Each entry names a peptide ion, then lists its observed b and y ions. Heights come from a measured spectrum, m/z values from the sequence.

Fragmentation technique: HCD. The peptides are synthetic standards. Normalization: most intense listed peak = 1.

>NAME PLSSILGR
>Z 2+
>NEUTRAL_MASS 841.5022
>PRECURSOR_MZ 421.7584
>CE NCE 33
# | m/e | norm. int. | Ion
---: | ---: | ---: | ---:
1 | 175.12 | 0.15 | y(1)
2 | 211.14 | 0.13 | b(2)
3 | 232.14 | 0.04 | y(2)
4 | 298.18 | 0.03 | b(3)
5 | 345.22 | 0.06 | y(3)
6 | 385.21 | 0.01 | b(4)
7 | 458.31 | 0.05 | y(4)
8 | 545.34 | 0.15 | y(5)
9 | 632.37 | 1.00 | y(6)
10 | 745.46 | 0.47 | y(7)

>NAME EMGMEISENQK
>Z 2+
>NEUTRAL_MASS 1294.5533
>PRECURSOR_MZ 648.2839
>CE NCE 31
# | m/e | norm. int. | Ion
---: | ---: | ---: | ---:
1 | 147.11 | 0.22 | y(1)
2 | 261.09 | 0.15 | b(2)
3 | 275.17 | 0.06 | y(2)
4 | 318.11 | 0.26 | b(3)
5 | 359.69 | 0.03 | y(6) 2+
6 | 389.21 | 0.14 | y(3)
7 | 424.21 | 0.02 | y(7) 2+
8 | 449.15 | 0.04 | b(4)
9 | 489.73 | 0.02 | y(8) 2+
10 | 518.26 | 0.11 | y(4)
11 | 578.19 | 0.06 | b(5)
12 | 605.29 | 1.00 | y(5)
13 | 691.28 | 0.01 | b(6)
14 | 718.37 | 0.37 | y(6)
15 | 847.42 | 0.29 | y(7)
16 | 978.46 | 0.07 | y(8)
17 | 1035.48 | 0.33 | y(9)
18 | 1166.52 | 0.01 | y(10)

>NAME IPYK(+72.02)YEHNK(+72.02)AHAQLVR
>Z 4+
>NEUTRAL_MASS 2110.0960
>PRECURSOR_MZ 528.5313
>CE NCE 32
# | m/e | norm. int. | Ion
---: | ---: | ---: | ---:
1 | 175.12 | 0.65 | y(1)
2 | 211.14 | 0.16 | b(2)
3 | 258.17 | 0.03 | y(4) 2+
4 | 274.19 | 0.11 | y(2)
5 | 362.22 | 0.18 | y(6) 2+
6 | 369.20 | 0.13 | b(5) 2+
7 | 374.21 | 0.02 | b(3)
8 | 387.27 | 0.09 | y(3)
9 | 397.74 | 0.06 | y(7) 2+
10 | 497.79 | 0.13 | y(8) 2+
11 | 513.27 | 0.07 | y(12) 3+
12 | 554.81 | 0.07 | y(9) 2+
13 | 575.62 | 0.09 | b(13) 3+
14 | 579.97 | 0.42 | y(13) 3+
15 | 586.37 | 0.14 | y(5)
16 | 623.34 | 0.26 | y(10) 2+
17 | 634.33 | 0.81 | y(14) 3+
18 | 646.34 | 0.08 | b(15) 3+
19 | 666.68 | 1.00 | y(15) 3+
20 | 687.87 | 0.07 | y(11) 2+
21 | 723.43 | 0.30 | y(6)
22 | 737.39 | 0.05 | b(5)
23 | 769.40 | 0.33 | y(12) 2+
24 | 794.46 | 0.20 | y(7)
25 | 866.43 | 0.01 | b(6)
26 | 869.46 | 0.13 | y(13) 2+
27 | 919.47 | 0.63 | b(14) 2+
28 | 950.99 | 0.24 | y(14) 2+
29 | 994.58 | 0.15 | y(8)
30 | 1003.49 | 0.02 | b(7)
31 | 1108.62 | 0.03 | y(9)

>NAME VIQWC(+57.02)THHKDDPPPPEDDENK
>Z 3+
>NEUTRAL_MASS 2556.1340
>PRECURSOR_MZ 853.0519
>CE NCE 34
# | m/e | norm. int. | Ion
---: | ---: | ---: | ---:
1 | 147.11 | 0.20 | y(1)
2 | 213.16 | 0.14 | b(2)
3 | 341.22 | 0.21 | b(3)
4 | 520.73 | 0.41 | y(9) 2+
5 | 569.26 | 0.30 | y(10) 2+
6 | 710.82 | 0.28 | b(11) 2+
7 | 846.35 | 0.26 | y(7)
8 | 943.40 | 0.70 | y(8)
9 | 1040.45 | 0.30 | y(9)
10 | 1137.51 | 1.00 | y(10)

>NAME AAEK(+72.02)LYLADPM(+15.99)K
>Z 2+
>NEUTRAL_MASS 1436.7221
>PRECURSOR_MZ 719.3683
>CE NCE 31
# | m/e | norm. int. | Ion
---: | ---: | ---: | ---:
1 | 143.08 | 0.41 | b(2)
2 | 147.11 | 0.54 | y(1)
3 | 272.12 | 0.17 | b(3)
4 | 294.15 | 0.19 | y(2)
5 | 391.20 | 1.00 | y(3)
6 | 472.24 | 0.47 | b(4)
7 | 506.23 | 0.16 | y(4)
8 | 524.27 | 0.05 | b(9) 2+
9 | 577.27 | 0.47 | y(5)
10 | 585.32 | 0.20 | b(5)
11 | 646.32 | 0.09 | b(11) 2+
12 | 648.33 | 0.14 | y(10) 2+
13 | 683.85 | 0.13 | y(11) 2+
14 | 690.35 | 0.20 | y(6)
15 | 748.39 | 0.11 | b(6)
16 | 853.41 | 0.36 | y(7)
17 | 966.50 | 0.30 | y(8)
18 | 1144.59 | 0.02 | b(10)
19 | 1166.61 | 0.06 | y(9)
20 | 1295.66 | 0.05 | y(10)

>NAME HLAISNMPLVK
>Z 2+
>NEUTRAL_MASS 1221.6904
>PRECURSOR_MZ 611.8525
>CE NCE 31
# | m/e | norm. int. | Ion
---: | ---: | ---: | ---:
1 | 147.11 | 0.27 | y(1)
2 | 246.18 | 0.19 | y(2)
3 | 251.15 | 1.00 | b(2)
4 | 294.18 | 0.01 | y(5) 2+
5 | 318.68 | 0.01 | b(6) 2+
6 | 322.19 | 0.21 | b(3)
7 | 359.27 | 0.03 | y(3)
8 | 384.20 | 0.15 | b(7) 2+
9 | 432.72 | 0.07 | b(8) 2+
10 | 435.27 | 0.09 | b(4)
11 | 451.26 | 0.01 | y(8) 2+
12 | 456.32 | 0.50 | y(4)
13 | 522.30 | 0.03 | b(5)
14 | 538.80 | 0.01 | b(10) 2+
15 | 587.36 | 0.08 | y(5)
16 | 636.35 | 0.17 | b(6)
17 | 701.40 | 0.05 | y(6)
18 | 767.39 | 0.29 | b(7)
19 | 788.43 | 0.20 | y(7)
20 | 864.44 | 0.04 | b(8)
21 | 901.52 | 0.17 | y(8)
22 | 972.55 | 0.66 | y(9)
23 | 977.52 | 0.12 | b(9)
24 | 1076.59 | 0.05 | b(10)
25 | 1085.64 | 0.22 | y(10)

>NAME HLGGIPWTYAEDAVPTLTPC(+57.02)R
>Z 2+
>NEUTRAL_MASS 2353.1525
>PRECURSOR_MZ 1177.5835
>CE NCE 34
# | m/e | norm. int. | Ion
---: | ---: | ---: | ---:
1 | 175.12 | 0.32 | y(1)
2 | 251.15 | 1.00 | b(2)
3 | 365.19 | 0.69 | b(4)
4 | 432.20 | 0.23 | y(3)
5 | 478.28 | 0.88 | b(5)
6 | 533.25 | 0.11 | y(4)
7 | 844.43 | 0.61 | y(7)
8 | 1014.54 | 0.51 | y(9)
9 | 1129.57 | 0.24 | y(10)
10 | 1329.65 | 0.26 | y(12)
11 | 1492.71 | 0.25 | y(13)
12 | 1510.73 | 0.11 | b(14)
13 | 1593.76 | 0.19 | y(14)
14 | 1876.89 | 0.78 | y(16)

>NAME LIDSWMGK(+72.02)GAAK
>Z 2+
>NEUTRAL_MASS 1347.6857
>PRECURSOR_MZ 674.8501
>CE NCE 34
# | m/e | norm. int. | Ion
---: | ---: | ---: | ---:
1 | 147.11 | 0.16 | y(1)
2 | 218.15 | 0.13 | y(2)
3 | 227.18 | 0.31 | b(2)
4 | 289.19 | 0.06 | y(3)
5 | 302.18 | 0.02 | y(6) 2+
6 | 342.20 | 0.14 | b(3)
7 | 346.21 | 0.35 | y(4)
8 | 429.23 | 0.05 | b(4)
9 | 546.32 | 0.14 | y(5)
10 | 566.28 | 0.14 | b(10) 2+
11 | 603.35 | 0.68 | y(6)
12 | 615.31 | 0.01 | b(5)
13 | 734.39 | 0.63 | y(7)
14 | 920.47 | 0.28 | y(8)
15 | 1007.50 | 0.36 | y(9)
16 | 1122.52 | 1.00 | y(10)
17 | 1131.55 | 0.08 | b(10)
18 | 1235.61 | 0.09 | y(11)

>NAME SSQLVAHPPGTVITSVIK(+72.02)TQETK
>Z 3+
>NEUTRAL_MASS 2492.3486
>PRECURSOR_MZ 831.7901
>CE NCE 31
# | m/e | norm. int. | Ion
---: | ---: | ---: | ---:
1 | 147.11 | 0.84 | y(1)
2 | 175.07 | 0.11 | b(2)
3 | 248.16 | 0.31 | y(2)
4 | 303.13 | 0.36 | b(3)
5 | 377.20 | 0.37 | y(3)
6 | 403.72 | 0.19 | y(6) 2+
7 | 416.21 | 0.50 | b(4)
8 | 460.26 | 0.19 | y(7) 2+
9 | 487.76 | 0.02 | b(10) 2+
10 | 505.26 | 0.44 | y(4)
11 | 515.28 | 0.26 | b(5)
12 | 538.28 | 0.18 | b(11) 2+
13 | 586.32 | 0.19 | b(6)
14 | 587.81 | 0.29 | b(12) 2+
15 | 603.83 | 0.18 | y(10) 2+
16 | 606.31 | 0.93 | y(5)
17 | 644.36 | 0.30 | b(13) 2+
18 | 723.38 | 0.49 | b(7)
19 | 760.43 | 0.04 | y(13) 2+
20 | 787.93 | 0.04 | b(16) 2+
21 | 806.43 | 0.40 | y(6)
22 | 820.43 | 0.04 | b(8)
23 | 837.47 | 0.04 | y(15) 2+
24 | 886.00 | 0.22 | y(16) 2+
25 | 917.48 | 0.03 | b(9)
26 | 919.51 | 1.00 | y(7)
27 | 954.53 | 0.06 | y(17) 2+
28 | 990.04 | 0.08 | y(18) 2+
29 | 1018.58 | 0.23 | y(8)
30 | 1039.58 | 0.15 | y(19) 2+
31 | 1075.55 | 0.25 | b(11)
32 | 1105.61 | 0.79 | y(9)
33 | 1160.15 | 0.08 | y(21) 2+
34 | 1174.62 | 0.75 | b(12)
35 | 1206.66 | 0.78 | y(10)
36 | 1287.71 | 0.58 | b(13)
37 | 1319.74 | 0.09 | y(11)
38 | 1673.93 | 0.06 | y(15)

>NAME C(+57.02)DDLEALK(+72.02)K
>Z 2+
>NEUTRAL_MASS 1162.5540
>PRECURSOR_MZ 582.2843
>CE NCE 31
# | m/e | norm. int. | Ion
---: | ---: | ---: | ---:
1 | 147.11 | 0.97 | y(1)
2 | 347.23 | 1.00 | y(2)
3 | 460.31 | 0.27 | y(3)
4 | 502.27 | 0.04 | y(8) 2+
5 | 504.18 | 0.01 | b(4)
6 | 531.35 | 0.92 | y(4)
7 | 660.39 | 0.75 | y(5)
8 | 773.48 | 0.42 | y(6)
9 | 817.34 | 0.02 | b(7)
10 | 888.50 | 0.65 | y(7)
11 | 1003.53 | 0.23 | y(8)